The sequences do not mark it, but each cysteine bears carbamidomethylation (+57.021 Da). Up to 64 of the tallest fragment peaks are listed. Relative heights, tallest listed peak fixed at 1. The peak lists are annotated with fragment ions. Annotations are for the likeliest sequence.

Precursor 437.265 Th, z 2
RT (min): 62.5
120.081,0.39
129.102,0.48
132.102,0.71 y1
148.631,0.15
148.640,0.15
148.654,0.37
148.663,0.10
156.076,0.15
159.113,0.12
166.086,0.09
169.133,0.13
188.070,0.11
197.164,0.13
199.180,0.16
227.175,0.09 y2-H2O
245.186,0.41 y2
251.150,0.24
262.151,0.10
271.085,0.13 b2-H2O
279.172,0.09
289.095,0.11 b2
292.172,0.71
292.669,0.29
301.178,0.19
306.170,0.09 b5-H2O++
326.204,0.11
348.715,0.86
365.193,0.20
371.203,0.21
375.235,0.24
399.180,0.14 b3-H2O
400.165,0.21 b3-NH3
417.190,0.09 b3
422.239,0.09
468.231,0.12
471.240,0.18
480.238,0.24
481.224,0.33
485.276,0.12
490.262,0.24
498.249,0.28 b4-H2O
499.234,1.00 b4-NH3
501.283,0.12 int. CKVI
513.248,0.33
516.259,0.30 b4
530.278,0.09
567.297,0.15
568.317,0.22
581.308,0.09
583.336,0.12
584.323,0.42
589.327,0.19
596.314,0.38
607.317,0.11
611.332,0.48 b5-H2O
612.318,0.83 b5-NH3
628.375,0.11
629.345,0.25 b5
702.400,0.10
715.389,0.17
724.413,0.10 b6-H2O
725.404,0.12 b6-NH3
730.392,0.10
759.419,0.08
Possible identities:
1) QCKVILL, 0.99
Chemical formula: C39H72N10O10S | Calculated monoisotopic mass: 872.5154 Da | Backbone bonds with an ion: 5 of 6 | Protein: Band 4.1-like protein 3 (EPB41L3, Q9Y2J2) | Location: 111-117 | Species: Homo sapiens | Measured neutral mass: 872.515 Da | Order not shown by the fragments: Q1-C2

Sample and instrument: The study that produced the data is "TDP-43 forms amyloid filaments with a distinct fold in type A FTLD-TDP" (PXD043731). Sampled organism(s): Homo sapiens. Proteins were subjected to digestion with chymotrypsin. Fragmentation by HCD; spectra measured on Orbitrap Eclipse.